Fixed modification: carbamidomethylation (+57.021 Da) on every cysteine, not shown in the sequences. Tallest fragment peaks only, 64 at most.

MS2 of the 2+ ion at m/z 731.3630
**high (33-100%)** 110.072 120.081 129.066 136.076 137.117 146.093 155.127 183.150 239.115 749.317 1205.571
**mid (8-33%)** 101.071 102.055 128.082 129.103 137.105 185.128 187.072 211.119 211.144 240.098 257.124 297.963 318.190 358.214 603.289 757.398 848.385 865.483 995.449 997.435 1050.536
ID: QQPLFVSGGDDYK(+8.01)
Confidence: 99%
PTMs: a heavy SILAC label on K13
Formula: C59[13C]6H96N14[15N]2O22
Mass error: +6.0 ppm
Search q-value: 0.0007
Measured neutral mass: 1460.711 Da
Identified fragments: imm(F) 120.081; y1-H2O 137.117; internal PL-CO 183.150; y7 749.317; imm(Y) 136.076; b2-H2O 239.115; y1 155.127; y11 1205.571; b2 257.124; internal PL 211.144; a1 101.071; y9 995.449; y2 318.190; y8 848.385; b2-NH3 240.098; y11^2 603.289; internal PLF 358.214

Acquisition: Sample conditions: organism: Homo sapiens; hepatitis C virus; strain: Huh7.5; material: cell lysate streptavidin pull-down; extract: biotinylated proteins, streptavidin enrichment, in-gel trypsin digest. Enzyme: trypsin. Instrument and fragmentation method: Q Exactive, HCD.